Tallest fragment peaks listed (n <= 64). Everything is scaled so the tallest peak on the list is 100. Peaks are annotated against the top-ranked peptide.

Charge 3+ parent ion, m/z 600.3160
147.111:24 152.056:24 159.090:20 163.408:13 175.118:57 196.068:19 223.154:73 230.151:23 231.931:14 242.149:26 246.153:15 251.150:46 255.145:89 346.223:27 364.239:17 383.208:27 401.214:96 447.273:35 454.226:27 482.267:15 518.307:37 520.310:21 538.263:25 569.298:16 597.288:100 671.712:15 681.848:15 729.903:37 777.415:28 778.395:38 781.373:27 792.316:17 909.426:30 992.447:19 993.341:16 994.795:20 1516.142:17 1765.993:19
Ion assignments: y1 175.118, y3 401.214, y4 538.263, y6 781.373, y7 909.426, b2 251.150, b3 364.239, b7 777.415, y3-H2O 383.208, b3-H2O 346.223, a2 223.154, immonium W 159.090
Interpretation: HIIQGLDIQGWHPER, probability 99%
Mods: none | Share of listed intensity explained: 40% | Protein match: F-box domain-containing protein (CELE_F08F3.6, Q22946) | Taxon: Caenorhabditis elegans | Measured neutral mass: 1797.926 Da

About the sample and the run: Source organism: Caenorhabditis elegans. The sample: material: whole worm lysate, RNA bait pulldown; time: gravid adult; medium: NGM plates with E. coli HB101. Digestion enzyme: trypsin. Note that the instrument was Q Exactive. These are deconvoluted peaks, so an ion of higher charge, the precursor included, can appear at its 1+ m/z.